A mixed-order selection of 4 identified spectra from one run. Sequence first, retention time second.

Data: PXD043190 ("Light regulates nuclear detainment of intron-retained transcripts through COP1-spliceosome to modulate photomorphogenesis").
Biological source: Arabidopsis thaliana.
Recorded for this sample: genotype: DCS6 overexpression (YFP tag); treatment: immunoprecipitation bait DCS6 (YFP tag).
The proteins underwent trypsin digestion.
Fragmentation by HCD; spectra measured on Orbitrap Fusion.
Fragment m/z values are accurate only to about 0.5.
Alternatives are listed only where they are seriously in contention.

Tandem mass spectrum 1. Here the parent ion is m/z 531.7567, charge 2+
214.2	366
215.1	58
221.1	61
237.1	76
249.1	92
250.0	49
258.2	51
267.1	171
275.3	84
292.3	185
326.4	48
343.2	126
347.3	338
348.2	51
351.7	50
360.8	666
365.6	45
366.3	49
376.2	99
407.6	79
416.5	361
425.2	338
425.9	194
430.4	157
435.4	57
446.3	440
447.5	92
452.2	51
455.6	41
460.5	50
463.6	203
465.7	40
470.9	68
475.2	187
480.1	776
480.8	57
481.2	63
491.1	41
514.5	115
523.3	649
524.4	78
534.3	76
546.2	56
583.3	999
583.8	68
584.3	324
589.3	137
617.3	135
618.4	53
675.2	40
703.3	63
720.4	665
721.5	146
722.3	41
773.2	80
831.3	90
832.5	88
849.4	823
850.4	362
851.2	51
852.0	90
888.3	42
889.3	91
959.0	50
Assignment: NVEHHVGDR (firm, 99%)
Fragment matches:
mz,ion
214.2,b2
292.3,y5(2+)
343.2,b3
347.3,y3
360.8,y6(2+)
425.2,y7(2+)
446.3,y4
447.5,y4 isotope
452.2,a4
583.3,y5
589.3,a5
617.3,b5
618.4,b5 isotope
703.3,y6-NH3
720.4,y6
721.5,y6 isotope
831.3,y7-H2O
849.4,y7
850.4,y7 isotope
888.3,b8
Recorded at 15.4 min

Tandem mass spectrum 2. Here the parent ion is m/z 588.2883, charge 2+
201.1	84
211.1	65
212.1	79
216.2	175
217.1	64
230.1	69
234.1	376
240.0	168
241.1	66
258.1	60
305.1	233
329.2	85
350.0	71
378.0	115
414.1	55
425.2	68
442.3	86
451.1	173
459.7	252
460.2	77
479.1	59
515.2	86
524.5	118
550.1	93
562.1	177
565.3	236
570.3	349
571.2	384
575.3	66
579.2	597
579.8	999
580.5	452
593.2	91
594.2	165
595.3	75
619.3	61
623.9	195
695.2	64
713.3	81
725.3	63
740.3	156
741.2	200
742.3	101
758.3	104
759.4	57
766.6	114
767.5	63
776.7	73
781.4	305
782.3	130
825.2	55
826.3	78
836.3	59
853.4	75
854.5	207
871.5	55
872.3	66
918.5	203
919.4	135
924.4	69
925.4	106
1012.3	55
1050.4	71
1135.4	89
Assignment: QEHTDFLASK (firm, 99%)
Fragment matches:
mz,ion
216.2,y2-H2O
230.1,a2
234.1,y2
240.0,b2-H2O
258.1,b2
305.1,y3
378.0,b3-NH3
459.7,y8(2+)
479.1,b4-NH3
515.2,b9(2+) or y9-H2O(2+)
524.5,y9(2+)
565.3,y5
579.2,precursor-H2O(2+)
593.2,b5-H2O
594.2,b5-NH3
595.3,b5-NH3 isotope
740.3,b6-H2O
741.2,b6-NH3
742.3,b6-NH3 isotope
758.3,b6
759.4,b6 isotope
781.4,y7
782.3,y7 isotope
853.4,b7-H2O
871.5,b7
918.5,y8
919.4,y8 isotope
924.4,b8-H2O
925.4,b8-NH3
1012.3,b9-NH3
Recorded at 30.0 min

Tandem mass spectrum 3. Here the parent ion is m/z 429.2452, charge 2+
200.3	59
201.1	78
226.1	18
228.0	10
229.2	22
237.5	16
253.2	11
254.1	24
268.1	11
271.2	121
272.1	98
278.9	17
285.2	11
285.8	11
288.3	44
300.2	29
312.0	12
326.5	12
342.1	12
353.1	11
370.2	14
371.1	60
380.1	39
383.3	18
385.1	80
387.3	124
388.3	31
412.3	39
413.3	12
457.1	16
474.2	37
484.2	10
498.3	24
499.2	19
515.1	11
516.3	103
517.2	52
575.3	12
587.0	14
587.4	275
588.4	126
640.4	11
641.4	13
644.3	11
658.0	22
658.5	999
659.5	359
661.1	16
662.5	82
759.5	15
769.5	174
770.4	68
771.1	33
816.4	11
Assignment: AQAAEVLR (firm, 99%)
Fragment matches:
mz,ion
200.3,b2
254.1,b3-NH3
271.2,b3
288.3,y2
387.3,y3
388.3,y3 isotope
498.3,y4-H2O
516.3,y4
587.4,y5
588.4,y5 isotope
658.5,y6
659.5,y6 isotope
769.5,y7-NH3
770.4,y7-NH3 isotope
Recorded at 28.1 min

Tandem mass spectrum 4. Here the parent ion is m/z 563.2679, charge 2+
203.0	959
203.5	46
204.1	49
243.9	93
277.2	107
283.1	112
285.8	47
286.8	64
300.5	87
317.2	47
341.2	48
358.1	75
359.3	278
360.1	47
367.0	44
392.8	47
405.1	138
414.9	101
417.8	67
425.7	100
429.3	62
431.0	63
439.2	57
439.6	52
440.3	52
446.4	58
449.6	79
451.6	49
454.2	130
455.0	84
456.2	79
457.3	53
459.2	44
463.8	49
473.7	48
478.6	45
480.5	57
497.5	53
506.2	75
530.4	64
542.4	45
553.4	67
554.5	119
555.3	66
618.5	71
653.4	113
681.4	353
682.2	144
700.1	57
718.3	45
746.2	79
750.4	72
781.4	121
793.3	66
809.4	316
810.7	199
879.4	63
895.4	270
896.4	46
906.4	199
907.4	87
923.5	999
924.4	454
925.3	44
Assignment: SRDPPQQNPS (firm, 99%)
Fragment matches:
mz,ion
203.0,y2
243.9,b2
277.2,b5(2+)
317.2,y3
341.2,b3-H2O
359.3,b3
360.1,b3 isotope
439.2,b4-NH3
553.4,b5
554.5,precursor-H2O(2+)
653.4,y6-NH3 or a6
681.4,b6
682.2,b6 isotope
750.4,y7-NH3
781.4,a7
809.4,b7
895.4,a8
906.4,b8-NH3
907.4,b8-NH3 isotope
923.5,b8
924.4,b8 isotope
Recorded at 17.6 min